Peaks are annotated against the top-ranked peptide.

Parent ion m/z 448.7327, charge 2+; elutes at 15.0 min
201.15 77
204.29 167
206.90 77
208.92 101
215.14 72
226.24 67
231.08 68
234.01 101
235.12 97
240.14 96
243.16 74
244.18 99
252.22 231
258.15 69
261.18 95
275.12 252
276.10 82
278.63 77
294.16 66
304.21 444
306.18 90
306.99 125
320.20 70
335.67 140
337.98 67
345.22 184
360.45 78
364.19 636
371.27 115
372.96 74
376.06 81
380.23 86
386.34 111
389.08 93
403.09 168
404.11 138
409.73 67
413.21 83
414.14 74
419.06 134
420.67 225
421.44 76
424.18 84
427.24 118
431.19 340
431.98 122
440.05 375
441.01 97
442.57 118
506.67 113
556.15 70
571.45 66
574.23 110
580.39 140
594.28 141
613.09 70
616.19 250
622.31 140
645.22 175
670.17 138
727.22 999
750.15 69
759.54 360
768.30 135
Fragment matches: 204.29 (y2) | 275.12 (y3) | 574.23 (y6) | 645.22 (y7) | 759.54 (y8) | 252.22 (b2) | 622.31 (b6) | 258.15 (y3-NH3) | 234.01 (b2-H2O) | 306.18 (b3-NH3) | 380.23 (b4 or y8^2) | 440.05 (parent-H2O^2)
Sequences that fit: {"HNAGIEAGK": "almost certain, 99%"}
Mods: none | Formula: C37H61N13O13 | Monoisotopic mass: 895.4512 Da | Precursor mass error: -0.4 ppm | Backbone bonds with an ion: 5 of 8 | Protein's organism: Bacillus subtilis | Measured neutral mass: 895.451 Da | Stretches of unproven order: G4-E6, G8-K9

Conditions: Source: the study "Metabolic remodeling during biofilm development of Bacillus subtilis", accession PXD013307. The sample analysed here came from Bacillus subtilis subsp. subtilis NCIB 3610 = ATCC 6051 = DSM 10. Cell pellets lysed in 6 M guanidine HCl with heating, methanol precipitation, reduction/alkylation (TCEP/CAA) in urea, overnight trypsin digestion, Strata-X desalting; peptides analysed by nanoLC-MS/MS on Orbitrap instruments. Recorded for this sample: strain: NCIB 3610; material: pellicle biofilm cells; time: 32 h. Digest: trypsin. Fragmentation by HCD. Fragments were measured at unit resolution, so match them within 0.5 m/z.